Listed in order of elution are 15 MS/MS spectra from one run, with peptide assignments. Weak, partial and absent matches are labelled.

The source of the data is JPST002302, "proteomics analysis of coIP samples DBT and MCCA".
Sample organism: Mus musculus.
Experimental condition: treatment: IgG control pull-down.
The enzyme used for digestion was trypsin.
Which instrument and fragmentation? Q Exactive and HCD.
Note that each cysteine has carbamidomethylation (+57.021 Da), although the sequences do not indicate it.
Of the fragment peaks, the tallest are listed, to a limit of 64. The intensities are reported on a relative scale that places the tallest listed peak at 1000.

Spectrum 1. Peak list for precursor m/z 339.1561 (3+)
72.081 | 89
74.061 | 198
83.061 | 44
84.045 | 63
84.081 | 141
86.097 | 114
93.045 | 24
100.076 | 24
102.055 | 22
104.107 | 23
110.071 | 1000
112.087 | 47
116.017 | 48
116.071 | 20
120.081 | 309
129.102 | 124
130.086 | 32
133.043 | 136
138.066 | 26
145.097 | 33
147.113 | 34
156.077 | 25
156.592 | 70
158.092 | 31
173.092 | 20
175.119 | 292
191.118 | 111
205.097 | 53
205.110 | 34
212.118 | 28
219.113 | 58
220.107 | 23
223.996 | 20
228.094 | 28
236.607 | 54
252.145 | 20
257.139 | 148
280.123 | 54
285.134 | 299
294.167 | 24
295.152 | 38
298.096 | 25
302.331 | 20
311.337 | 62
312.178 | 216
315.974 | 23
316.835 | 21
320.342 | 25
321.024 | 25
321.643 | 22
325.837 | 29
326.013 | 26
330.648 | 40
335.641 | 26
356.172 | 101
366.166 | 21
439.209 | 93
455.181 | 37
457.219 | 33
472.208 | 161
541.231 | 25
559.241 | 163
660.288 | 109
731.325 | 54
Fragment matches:
imm T: 74.061
imm H: 110.071
imm R-NH3: 112.087
imm F: 120.081
imm C(cam): 133.043
internal AT-CO: 145.097
y2²⁺: 156.592
y1-NH3: 158.092
internal AT: 173.092
y1: 175.119
internal FA-CO: 191.118
internal FA: 219.113
b4-H2O²⁺: 220.107
y3-NH3²⁺: 228.094
y3²⁺: 236.607
a2: 257.139
y4²⁺: 280.123
b2: 285.134
y2-H2O: 294.167
y2-NH3: 295.152
internal CH: 298.096
y2: 312.178
y5-H2O²⁺: 321.643
y5²⁺: 330.648
b3: 356.172
y6²⁺: 366.166
b4-H2O: 439.209
y3-NH3: 455.181
b4: 457.219
y3: 472.208
y4-H2O: 541.231
y4: 559.241
y5: 660.288
y6: 731.325
Suggested sequence: HFATSCHR (firm, 99%)

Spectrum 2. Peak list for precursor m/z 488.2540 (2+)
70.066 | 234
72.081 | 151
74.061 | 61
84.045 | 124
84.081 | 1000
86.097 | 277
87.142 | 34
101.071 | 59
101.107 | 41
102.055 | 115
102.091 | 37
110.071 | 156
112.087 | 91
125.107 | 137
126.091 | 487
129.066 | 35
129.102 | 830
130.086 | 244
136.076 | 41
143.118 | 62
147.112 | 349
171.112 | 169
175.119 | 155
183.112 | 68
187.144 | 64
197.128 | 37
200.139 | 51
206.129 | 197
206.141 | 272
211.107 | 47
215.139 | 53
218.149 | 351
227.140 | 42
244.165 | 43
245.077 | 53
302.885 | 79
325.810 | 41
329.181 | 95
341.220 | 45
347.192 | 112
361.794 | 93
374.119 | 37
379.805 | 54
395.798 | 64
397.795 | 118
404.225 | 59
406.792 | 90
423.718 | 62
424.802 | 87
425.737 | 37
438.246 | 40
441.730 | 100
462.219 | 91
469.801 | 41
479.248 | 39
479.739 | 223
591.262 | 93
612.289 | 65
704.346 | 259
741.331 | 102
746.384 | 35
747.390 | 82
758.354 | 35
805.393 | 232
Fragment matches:
imm T: 74.061
imm E-H2O: 84.045
imm K-NH3: 84.081
imm L/I: 86.097
imm K: 101.107
imm E: 102.055
y1-H2O: 129.102
y1-NH3: 130.086
a1: 143.118
y1: 147.112
b1: 171.112
y2-H2O: 200.139
y2: 218.149
a2: 244.165
y3-H2O: 329.181
y3: 347.192
internal EDE: 374.119
y4: 462.219
prec-H2O²⁺: 479.248
prec-NH3²⁺: 479.739
y5: 591.262
b5-NH3: 612.289
y6: 704.346
b6-NH3: 741.331
b6: 758.354
y7: 805.393
Suggested sequence: (+42.01)-KTLEDEAK (firm, 98%)

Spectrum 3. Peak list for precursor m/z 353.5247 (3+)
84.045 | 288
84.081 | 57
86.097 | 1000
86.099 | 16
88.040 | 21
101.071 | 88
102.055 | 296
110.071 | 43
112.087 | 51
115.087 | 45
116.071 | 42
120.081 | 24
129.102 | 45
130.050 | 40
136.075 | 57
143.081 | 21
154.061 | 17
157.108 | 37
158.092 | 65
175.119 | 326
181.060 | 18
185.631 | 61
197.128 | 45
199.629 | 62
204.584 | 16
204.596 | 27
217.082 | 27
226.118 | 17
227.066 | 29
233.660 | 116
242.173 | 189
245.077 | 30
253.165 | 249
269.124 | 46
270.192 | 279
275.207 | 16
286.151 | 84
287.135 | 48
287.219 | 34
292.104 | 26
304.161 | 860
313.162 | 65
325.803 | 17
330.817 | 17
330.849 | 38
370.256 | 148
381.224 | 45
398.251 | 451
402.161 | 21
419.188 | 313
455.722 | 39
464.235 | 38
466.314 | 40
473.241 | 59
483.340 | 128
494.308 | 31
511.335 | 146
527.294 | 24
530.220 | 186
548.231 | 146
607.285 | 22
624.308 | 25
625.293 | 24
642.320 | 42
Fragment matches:
imm E-H2O: 84.045
imm L/I: 86.097
imm D: 88.040
imm Q: 101.071
imm E: 102.055
imm R-NH3: 112.087
y1-H2O: 157.108
y1-NH3: 158.092
y1: 175.119
b3²⁺: 199.629
internal ED-CO: 217.082
internal ED-H2O: 227.066
internal ED: 245.077
b2-NH3: 253.165
b2: 270.192
y2-H2O: 286.151
y2-NH3: 287.135
y2: 304.161
a3: 370.256
b3-NH3: 381.224
b3: 398.251
y3-NH3: 402.161
y3: 419.188
y7-H2O²⁺: 464.235
y7²⁺: 473.241
a4: 483.340
b4-NH3: 494.308
b4: 511.335
internal RQLE: 527.294
y4-H2O: 530.220
y4: 548.231
Suggested sequence: LRQLEDER (firm, 99%)

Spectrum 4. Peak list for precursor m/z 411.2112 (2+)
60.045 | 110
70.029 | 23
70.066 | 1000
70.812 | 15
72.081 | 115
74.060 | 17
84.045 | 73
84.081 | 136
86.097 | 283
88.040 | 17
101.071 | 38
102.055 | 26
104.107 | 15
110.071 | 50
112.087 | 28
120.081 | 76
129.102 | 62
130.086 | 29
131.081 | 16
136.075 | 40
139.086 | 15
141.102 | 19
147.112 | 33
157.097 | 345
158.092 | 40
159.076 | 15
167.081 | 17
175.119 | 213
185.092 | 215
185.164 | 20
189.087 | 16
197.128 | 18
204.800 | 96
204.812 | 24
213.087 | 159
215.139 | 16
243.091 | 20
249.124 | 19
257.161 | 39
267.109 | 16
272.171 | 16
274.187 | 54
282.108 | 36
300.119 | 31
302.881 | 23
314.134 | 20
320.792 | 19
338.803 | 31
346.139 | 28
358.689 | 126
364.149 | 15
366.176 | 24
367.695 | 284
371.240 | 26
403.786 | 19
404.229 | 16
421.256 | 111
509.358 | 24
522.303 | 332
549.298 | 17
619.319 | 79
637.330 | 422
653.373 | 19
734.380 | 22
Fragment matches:
a1: 60.045
imm P: 70.066
imm V: 72.081
imm T: 74.060
imm D: 88.040
imm R-NH3: 112.087
imm F: 120.081
a2: 157.097
y1-NH3: 158.092
b2-H2O: 167.081
y1: 175.119
b2: 185.092
internal PD: 213.087
internal TF: 249.124
y2-NH3: 257.161
y2: 274.187
b3-H2O: 282.108
b3: 300.119
internal PDT: 314.134
internal DTF-H2O: 346.139
y6-H2O²⁺: 358.689
internal DTF: 364.149
y6²⁺: 367.695
y3-NH3: 404.229
y3: 421.256
y4: 522.303
y5-H2O: 619.319
y5: 637.330
y6: 734.380
Suggested sequence: SPDTFVR (firm, 99%)

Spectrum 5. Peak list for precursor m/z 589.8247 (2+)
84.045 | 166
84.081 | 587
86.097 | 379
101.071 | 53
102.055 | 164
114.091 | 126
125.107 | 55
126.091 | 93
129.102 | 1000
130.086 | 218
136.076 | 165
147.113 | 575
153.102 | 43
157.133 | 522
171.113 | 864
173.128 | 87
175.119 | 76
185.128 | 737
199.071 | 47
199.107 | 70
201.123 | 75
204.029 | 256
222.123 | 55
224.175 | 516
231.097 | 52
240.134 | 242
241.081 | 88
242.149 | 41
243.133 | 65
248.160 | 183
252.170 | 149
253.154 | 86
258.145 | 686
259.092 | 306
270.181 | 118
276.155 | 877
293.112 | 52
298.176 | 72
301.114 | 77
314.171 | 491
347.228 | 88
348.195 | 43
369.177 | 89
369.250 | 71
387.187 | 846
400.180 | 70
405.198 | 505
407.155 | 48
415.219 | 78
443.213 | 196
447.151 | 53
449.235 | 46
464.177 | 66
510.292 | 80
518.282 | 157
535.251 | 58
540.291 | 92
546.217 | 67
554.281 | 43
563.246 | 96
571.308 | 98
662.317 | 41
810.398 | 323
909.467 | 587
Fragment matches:
imm E-H2O: 84.045
imm K-NH3: 84.081
imm E: 102.055
imm K(ac)-NH3: 126.091
y1-H2O: 129.102
y1-NH3: 130.086
imm Y: 136.076
y1: 147.113
y2: 248.160
b2-H2O: 252.170
b2-NH3: 253.154
b2: 270.181
y3: 347.228
b3: 369.250
y4: 510.292
y9²⁺: 540.291
y7: 810.398
y8: 909.467
Suggested sequence: VK(+42.01)VGNEYVTK (fair, 75%); (+42.01)-VKVGNEYVTK (speculative, 20%)

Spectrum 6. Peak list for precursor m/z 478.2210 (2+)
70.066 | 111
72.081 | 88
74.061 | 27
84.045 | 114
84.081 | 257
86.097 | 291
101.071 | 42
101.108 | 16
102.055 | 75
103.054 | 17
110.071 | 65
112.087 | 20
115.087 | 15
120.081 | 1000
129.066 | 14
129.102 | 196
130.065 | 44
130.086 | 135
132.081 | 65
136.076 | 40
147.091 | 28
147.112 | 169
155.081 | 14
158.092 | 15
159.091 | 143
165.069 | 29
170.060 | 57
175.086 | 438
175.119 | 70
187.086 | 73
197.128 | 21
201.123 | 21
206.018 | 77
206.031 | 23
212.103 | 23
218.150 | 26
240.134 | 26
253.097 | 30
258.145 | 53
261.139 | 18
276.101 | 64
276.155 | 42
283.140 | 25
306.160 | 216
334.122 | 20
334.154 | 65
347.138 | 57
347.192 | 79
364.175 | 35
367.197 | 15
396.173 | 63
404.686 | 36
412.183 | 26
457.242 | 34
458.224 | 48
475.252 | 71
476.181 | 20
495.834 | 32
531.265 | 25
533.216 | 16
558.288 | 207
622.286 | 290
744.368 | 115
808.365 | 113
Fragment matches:
imm E-H2O: 84.045
imm K-NH3: 84.081
imm Q: 101.071
imm K: 101.108
imm E: 102.055
imm F: 120.081
y1-H2O: 129.102
y1-NH3: 130.086
y1: 147.112
imm W: 159.091
y2-H2O: 258.145
internal M(+15.99)Q: 276.101
y2: 276.155
a2: 306.160
internal WM(+15.99): 334.122
b2: 334.154
internal M(+15.99)QA: 347.138
y3: 347.192
y6-NH3²⁺: 396.173
y6²⁺: 404.686
y4-H2O: 457.242
y4-NH3: 458.224
y4: 475.252
internal M(+15.99)QAE: 476.181
internal WM(+15.99)QA: 533.216
y5-CH4SO: 558.288
y5: 622.286
y6-CH4SO: 744.368
y6: 808.365
Suggested sequence: FWM(+15.99)QAEK (firm, 99%)

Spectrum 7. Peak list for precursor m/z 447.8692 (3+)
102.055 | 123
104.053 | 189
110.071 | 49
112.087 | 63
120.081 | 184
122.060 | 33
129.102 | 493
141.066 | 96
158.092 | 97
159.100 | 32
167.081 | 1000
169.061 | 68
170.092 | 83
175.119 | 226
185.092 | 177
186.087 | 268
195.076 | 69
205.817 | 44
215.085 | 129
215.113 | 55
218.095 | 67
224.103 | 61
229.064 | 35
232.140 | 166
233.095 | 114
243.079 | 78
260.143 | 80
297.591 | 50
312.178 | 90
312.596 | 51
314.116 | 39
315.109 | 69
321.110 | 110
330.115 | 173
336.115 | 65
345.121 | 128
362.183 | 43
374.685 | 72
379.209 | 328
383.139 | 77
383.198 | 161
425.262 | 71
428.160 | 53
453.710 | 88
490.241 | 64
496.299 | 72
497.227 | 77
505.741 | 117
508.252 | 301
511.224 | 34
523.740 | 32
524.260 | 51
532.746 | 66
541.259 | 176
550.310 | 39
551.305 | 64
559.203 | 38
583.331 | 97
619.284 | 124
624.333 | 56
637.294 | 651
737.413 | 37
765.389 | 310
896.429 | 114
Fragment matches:
a1: 102.055
imm M: 104.053
imm R-NH3: 112.087
imm F: 120.081
y1-NH3: 158.092
y1: 175.119
internal AN: 186.087
y2-NH3: 215.113
y2: 232.140
a2: 233.095
b2-H2O: 243.079
internal MK: 260.143
b3-H2O: 314.116
y3-NH3: 362.183
y6-NH3²⁺: 374.685
y3: 379.209
y6²⁺: 383.198
b4-H2O: 428.160
y4-H2O: 490.241
y8-NH3²⁺: 497.227
y8²⁺: 505.741
y4: 508.252
y9-NH3²⁺: 532.746
y9²⁺: 541.259
b5-H2O: 559.203
y5-H2O: 619.284
y5: 637.294
y6: 765.389
y7: 896.429
Suggested sequence: EMANMKEEFGR (firm, 99%)

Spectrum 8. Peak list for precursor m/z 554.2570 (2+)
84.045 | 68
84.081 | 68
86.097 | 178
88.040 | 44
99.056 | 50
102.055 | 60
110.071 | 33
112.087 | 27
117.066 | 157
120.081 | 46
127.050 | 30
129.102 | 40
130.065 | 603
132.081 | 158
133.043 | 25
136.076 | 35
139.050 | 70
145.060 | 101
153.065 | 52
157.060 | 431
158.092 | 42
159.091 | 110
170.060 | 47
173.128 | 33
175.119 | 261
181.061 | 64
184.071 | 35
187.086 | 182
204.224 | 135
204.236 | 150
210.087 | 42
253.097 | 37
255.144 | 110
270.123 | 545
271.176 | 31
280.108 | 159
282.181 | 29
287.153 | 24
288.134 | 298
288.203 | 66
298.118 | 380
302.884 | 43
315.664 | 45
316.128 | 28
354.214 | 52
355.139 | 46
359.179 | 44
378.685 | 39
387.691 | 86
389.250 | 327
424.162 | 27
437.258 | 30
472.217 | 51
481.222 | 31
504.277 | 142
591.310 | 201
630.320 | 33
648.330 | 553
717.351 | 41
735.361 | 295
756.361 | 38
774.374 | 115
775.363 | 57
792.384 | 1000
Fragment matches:
imm E-H2O: 84.045
imm L/I: 86.097
imm D: 88.040
a1: 102.055
imm R-NH3: 112.087
internal GS-CO: 117.066
internal GS-H2O: 127.050
internal GS: 145.060
y1-NH3: 158.092
imm W: 159.091
y1: 175.119
y2-NH3: 271.176
y5-H2O²⁺: 287.153
a2: 288.134
y2: 288.203
b2-H2O: 298.118
y6-H2O²⁺: 315.664
b2: 316.128
b3-H2O: 355.139
y7-H2O²⁺: 359.179
y8-H2O²⁺: 387.691
y3: 389.250
y9-NH3²⁺: 481.222
y4: 504.277
y5: 591.310
y6-H2O: 630.320
y6: 648.330
y7-H2O: 717.351
y7: 735.361
y8-H2O: 774.374
y8-NH3: 775.363
y8: 792.384
Suggested sequence: EWGSGSDTLR (firm, 99%)

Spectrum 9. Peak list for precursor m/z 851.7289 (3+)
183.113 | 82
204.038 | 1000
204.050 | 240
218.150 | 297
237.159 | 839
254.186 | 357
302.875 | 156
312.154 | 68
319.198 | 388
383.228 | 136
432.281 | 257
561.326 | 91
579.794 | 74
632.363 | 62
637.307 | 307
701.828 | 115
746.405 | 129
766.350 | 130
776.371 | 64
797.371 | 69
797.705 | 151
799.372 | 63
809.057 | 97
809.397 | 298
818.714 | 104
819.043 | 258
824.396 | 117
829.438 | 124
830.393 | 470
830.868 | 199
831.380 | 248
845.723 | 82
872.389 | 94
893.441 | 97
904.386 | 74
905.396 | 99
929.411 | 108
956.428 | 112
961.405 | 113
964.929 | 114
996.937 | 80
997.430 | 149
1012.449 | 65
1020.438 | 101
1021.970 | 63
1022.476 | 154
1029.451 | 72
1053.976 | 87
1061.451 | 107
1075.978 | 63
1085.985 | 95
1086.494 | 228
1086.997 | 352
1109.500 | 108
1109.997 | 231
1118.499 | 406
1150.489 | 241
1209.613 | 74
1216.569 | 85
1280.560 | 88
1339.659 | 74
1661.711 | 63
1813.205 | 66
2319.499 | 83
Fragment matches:
y2: 218.150
y3: 319.198
y4: 432.281
y5: 561.326
b9²⁺: 579.794
y6: 632.363
b10²⁺: 637.307
b11²⁺: 701.828
y7: 746.405
b12²⁺: 766.350
y8-CH4SO: 829.438
prec-CH4SO³⁺: 830.393
b13²⁺: 830.868
prec-H2O³⁺: 845.723
y8: 893.441
b14²⁺: 904.386
b15²⁺: 961.405
b16²⁺: 996.937
b16²⁺ 13C: 997.430
y17²⁺: 1012.449
y9: 1022.476
b17²⁺: 1061.451
y11-CH4SO: 1216.569
y11: 1280.560
Suggested sequence: (+42.01)-VKEMTERLEDEEEM(+15.99)NAELTAK (firm, 98%)

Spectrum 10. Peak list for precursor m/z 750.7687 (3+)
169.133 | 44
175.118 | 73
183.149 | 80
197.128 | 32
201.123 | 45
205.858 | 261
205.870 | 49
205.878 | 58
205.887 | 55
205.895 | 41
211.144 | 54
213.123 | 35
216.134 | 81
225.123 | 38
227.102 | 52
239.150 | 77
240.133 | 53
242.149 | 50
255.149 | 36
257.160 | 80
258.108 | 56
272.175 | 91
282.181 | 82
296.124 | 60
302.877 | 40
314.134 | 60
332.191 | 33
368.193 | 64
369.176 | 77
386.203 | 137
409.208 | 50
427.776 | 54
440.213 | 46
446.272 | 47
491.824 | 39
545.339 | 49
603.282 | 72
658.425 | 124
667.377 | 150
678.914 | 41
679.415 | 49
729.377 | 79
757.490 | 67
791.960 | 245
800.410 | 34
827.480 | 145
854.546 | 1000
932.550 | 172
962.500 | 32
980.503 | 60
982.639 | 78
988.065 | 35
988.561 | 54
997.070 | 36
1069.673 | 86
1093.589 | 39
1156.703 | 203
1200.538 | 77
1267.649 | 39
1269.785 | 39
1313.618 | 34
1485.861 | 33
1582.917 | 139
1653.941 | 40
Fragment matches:
internal PV-CO: 169.133
y1: 175.118
internal PI-CO: 183.149
internal PV: 197.128
internal SI: 201.123
internal PI: 211.144
internal SK: 216.134
internal EP: 227.102
b2-H2O: 239.150
b2-NH3: 240.133
b2: 257.160
internal QE: 258.108
internal PIA: 282.181
internal PES-H2O: 296.124
internal PES: 314.134
b3-H2O: 368.193
b3-NH3: 369.176
b3: 386.203
y8²⁺: 427.776
y4: 446.272
y9²⁺: 491.824
y5: 545.339
y6: 658.425
b6: 667.377
y13²⁺: 678.914
y13²⁺ 13C: 679.415
y7: 757.490
y15²⁺: 791.960
y16²⁺: 827.480
y8: 854.546
y18²⁺: 932.550
b9-H2O: 962.500
b9: 980.503
y9: 982.639
y19-H2O²⁺: 988.065
y19-NH3²⁺: 988.561
y19²⁺: 997.070
y10: 1069.673
b10: 1093.589
y11: 1156.703
b12: 1267.649
y12: 1269.785
y14: 1485.861
y15: 1582.917
y16: 1653.941
Suggested sequence: KQEPIAPESISSKPVIVTGLR selected as M+1 (good, 90%)

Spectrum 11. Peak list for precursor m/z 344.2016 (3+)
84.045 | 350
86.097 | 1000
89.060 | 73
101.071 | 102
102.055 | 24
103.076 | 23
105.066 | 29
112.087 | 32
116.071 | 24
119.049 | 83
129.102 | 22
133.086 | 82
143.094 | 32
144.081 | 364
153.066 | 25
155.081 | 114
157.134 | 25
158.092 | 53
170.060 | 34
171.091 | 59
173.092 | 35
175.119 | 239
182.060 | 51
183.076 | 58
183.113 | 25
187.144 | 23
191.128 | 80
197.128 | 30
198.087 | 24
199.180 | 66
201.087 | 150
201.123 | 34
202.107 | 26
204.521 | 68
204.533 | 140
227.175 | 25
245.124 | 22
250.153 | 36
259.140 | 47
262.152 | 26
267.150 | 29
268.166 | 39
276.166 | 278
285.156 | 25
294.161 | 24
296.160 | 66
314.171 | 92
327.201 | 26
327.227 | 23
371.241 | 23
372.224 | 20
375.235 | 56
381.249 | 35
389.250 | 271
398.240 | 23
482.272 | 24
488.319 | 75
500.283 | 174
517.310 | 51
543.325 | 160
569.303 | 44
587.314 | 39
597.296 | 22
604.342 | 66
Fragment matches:
imm E-H2O: 84.045
imm L/I: 86.097
imm Q: 101.071
a1: 102.055
imm R-NH3: 112.087
y1-NH3: 158.092
a2: 173.092
y1: 175.119
b2-H2O: 183.076
internal IS-H2O: 183.113
internal LI-CO: 199.180
b2: 201.087
internal IS: 201.123
internal LI: 227.175
y4-H2O²⁺: 250.153
y2-NH3: 259.140
y2: 276.166
y5-NH3²⁺: 294.161
b3-H2O: 296.160
b3: 314.171
y3-H2O: 371.241
y3-NH3: 372.224
y3: 389.250
y4-NH3: 500.283
y4: 517.310
y5-NH3: 587.314
y5: 604.342
Suggested sequence: EALISQLTR (firm, 99%)

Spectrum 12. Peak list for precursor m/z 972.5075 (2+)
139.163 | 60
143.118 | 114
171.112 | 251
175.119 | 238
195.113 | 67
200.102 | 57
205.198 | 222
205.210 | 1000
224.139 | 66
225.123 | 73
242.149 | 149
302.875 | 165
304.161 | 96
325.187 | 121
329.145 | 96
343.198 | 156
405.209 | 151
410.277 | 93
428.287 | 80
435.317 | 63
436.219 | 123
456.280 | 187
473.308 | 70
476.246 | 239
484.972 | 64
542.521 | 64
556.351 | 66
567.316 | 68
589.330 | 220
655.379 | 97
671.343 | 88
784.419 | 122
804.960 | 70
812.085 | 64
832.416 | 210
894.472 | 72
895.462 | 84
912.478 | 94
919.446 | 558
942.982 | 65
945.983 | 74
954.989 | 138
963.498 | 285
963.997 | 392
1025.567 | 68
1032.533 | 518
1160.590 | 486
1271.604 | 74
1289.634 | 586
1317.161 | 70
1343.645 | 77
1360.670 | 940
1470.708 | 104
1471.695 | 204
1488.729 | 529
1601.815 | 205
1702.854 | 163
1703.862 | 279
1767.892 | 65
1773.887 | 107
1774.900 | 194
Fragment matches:
a1: 143.118
b1: 171.112
y1: 175.119
internal QA: 200.102
b2-H2O: 224.139
b2-NH3: 225.123
b2: 242.149
y2: 304.161
b3-H2O: 325.187
internal QAE: 329.145
b3: 343.198
y3: 405.209
a4: 428.287
b4: 456.280
y4: 476.246
b5-NH3: 567.316
y5: 589.330
b6: 655.379
b7: 784.419
y7: 832.416
b8-H2O: 894.472
b8: 912.478
y8: 919.446
prec-H2O²⁺: 963.498
prec-NH3²⁺: 963.997
b9: 1025.567
y9: 1032.533
y10: 1160.590
y11: 1289.634
y12-NH3: 1343.645
y12: 1360.670
y13-H2O: 1470.708
y13-NH3: 1471.695
y13: 1488.729
y14: 1601.815
y15: 1702.854
y15 13C: 1703.862
y16: 1773.887
y16 13C: 1774.900
Suggested sequence: (+42.01)-KATLQAEQLSNELATER (fair, 80%); K(+42.01)ATLQAEQLSNELATER (speculative, 15%)

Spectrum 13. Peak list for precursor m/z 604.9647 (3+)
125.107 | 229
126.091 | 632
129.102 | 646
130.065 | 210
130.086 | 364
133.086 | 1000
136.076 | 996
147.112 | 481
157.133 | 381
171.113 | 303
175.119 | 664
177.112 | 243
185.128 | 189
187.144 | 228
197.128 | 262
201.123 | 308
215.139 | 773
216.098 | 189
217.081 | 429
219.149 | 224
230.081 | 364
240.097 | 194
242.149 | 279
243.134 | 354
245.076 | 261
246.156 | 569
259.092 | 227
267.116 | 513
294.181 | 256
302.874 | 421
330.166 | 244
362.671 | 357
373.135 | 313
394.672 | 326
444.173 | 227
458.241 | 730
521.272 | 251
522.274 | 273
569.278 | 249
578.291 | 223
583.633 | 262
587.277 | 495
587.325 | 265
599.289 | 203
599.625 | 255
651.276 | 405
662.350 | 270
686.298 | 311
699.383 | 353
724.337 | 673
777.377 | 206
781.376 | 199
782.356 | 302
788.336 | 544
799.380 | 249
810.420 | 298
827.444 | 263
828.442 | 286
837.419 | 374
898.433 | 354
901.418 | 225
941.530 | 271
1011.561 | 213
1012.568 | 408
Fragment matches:
b1: 171.113
y1: 175.119
y2: 246.156
y6-CH4SO²⁺: 362.671
y6²⁺: 394.672
prec-CH4SO³⁺: 583.633
y5-CH4SO: 587.277
prec-NH3³⁺: 599.289
prec-NH3³⁺ 13C: 599.625
y5: 651.276
y6-CH4SO: 724.337
b6-H2O: 781.376
b6-NH3: 782.356
y6: 788.336
b6: 799.380
y7-CH4SO: 837.419
y7: 901.418
Suggested sequence: (+42.01)-KQELEEILHEM(+15.99)EAR (fair, 70%); K(+42.01)QELEEILHEM(+15.99)EAR (speculative, 30%)

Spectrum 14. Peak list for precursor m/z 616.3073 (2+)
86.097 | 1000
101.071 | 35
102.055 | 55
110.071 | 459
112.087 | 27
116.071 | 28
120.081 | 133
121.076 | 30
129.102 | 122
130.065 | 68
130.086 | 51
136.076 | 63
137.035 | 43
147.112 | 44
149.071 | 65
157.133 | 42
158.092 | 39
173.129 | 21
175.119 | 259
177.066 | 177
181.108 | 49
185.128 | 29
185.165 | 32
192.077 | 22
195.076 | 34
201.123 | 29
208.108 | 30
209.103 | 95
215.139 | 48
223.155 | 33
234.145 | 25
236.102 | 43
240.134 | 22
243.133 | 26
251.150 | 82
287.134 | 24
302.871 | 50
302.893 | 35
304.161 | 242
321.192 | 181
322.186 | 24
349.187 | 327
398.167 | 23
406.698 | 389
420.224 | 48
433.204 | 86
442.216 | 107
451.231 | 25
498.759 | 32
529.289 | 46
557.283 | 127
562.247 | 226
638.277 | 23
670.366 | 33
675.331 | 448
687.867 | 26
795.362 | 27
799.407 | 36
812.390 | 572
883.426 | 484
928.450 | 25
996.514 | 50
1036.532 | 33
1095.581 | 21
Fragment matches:
imm L/I: 86.097
a1: 101.071
imm E: 102.055
imm H: 110.071
imm R-NH3: 112.087
imm Y: 136.076
y1-NH3: 158.092
y1: 175.119
internal LE-CO: 215.139
internal HL-CO: 223.155
b2-NH3: 240.134
internal LE: 243.133
internal HL: 251.150
y2-NH3: 287.134
y2: 304.161
y6²⁺: 406.698
b3: 420.224
y3: 433.204
a4: 529.289
b4: 557.283
y4: 562.247
b5: 670.366
y5: 675.331
y6-NH3: 795.362
b6: 799.407
y6: 812.390
b7: 928.450
Suggested sequence: QKYHLEEER (fair, 75%)

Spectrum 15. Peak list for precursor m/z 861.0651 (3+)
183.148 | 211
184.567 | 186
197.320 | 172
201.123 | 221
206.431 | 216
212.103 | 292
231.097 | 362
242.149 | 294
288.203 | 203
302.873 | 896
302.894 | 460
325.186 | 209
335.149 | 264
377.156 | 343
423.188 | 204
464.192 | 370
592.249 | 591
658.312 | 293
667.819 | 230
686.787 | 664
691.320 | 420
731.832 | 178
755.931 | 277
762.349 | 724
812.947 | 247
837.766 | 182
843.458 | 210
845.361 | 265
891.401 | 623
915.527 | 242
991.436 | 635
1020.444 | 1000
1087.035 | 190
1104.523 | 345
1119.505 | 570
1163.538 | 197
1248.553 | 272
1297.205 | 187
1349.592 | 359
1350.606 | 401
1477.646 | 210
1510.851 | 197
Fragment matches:
internal TE: 231.097
internal QL: 242.149
y2: 335.149
b7-H2O²⁺: 423.188
y3: 464.192
y4: 592.249
b11-H2O²⁺: 658.312
y5: 691.320
b12²⁺: 731.832
y6: 762.349
b7-H2O: 845.361
y7: 891.401
b8: 991.436
y8: 1020.444
b9: 1104.523
y9: 1119.505
y10: 1248.553
y11: 1349.592
y11 13C: 1350.606
y12: 1477.646
Suggested sequence: K(+42.01)M(+15.99)ESDLTQLQTEVEEAVQECR (tentative, 55%); (+42.01)-KM(+15.99)ESDLTQLQTEVEEAVQECR (tentative, 45%)